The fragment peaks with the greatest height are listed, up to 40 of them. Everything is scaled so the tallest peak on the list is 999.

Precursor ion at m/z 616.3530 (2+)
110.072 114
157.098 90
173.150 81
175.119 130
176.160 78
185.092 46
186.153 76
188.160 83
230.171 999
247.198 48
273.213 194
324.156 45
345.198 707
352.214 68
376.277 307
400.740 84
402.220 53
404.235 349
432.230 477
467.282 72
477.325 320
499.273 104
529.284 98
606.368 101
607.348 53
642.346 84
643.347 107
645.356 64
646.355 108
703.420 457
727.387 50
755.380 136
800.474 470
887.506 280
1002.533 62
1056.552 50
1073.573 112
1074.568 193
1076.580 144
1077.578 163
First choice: (tmt)-DSPPETK(tmt) 0.99
Modifications: a TMT 6/10/11-plex tag on the N-terminus and a TMT 6/10/11-plex tag on K7
Error: +4.3 ppm
Intensity explained: 71%
From protein: Myopalladin (Mypn, Q5DTJ9)
Measured neutral mass: 1230.691 Da
What each peak is:
110.072 114 none
157.098 90 int. SP-28
173.150 81 none
175.119 130 none
176.160 78 none
185.092 46 int. SP
186.153 76 none
188.160 83 none
230.171 999 tag ion
247.198 48 none
273.213 194 none
324.156 45 int. PPE
345.198 707 b1
352.214 68 y4(2+)
376.277 307 y1
400.740 84 y5(2+)
402.220 53 none
404.235 349 a2
432.230 477 b2
467.282 72 none
477.325 320 y2
499.273 104 none
529.284 98 b3
606.368 101 y3
607.348 53 p-18(2+)
642.346 84 none
643.347 107 none
645.356 64 none
646.355 108 none
703.420 457 y4
727.387 50 a5
755.380 136 b5
800.474 470 y5
887.506 280 y6
1002.533 62 none
1056.552 50 none
1073.573 112 none
1074.568 193 none
1076.580 144 none
1077.578 163 none

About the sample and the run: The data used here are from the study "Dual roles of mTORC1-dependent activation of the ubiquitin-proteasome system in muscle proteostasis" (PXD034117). Biological source: Mus musculus. Experimental condition: material: skeletal muscle. The proteins were cleaved with trypsin. Instrument = Q Exactive HF.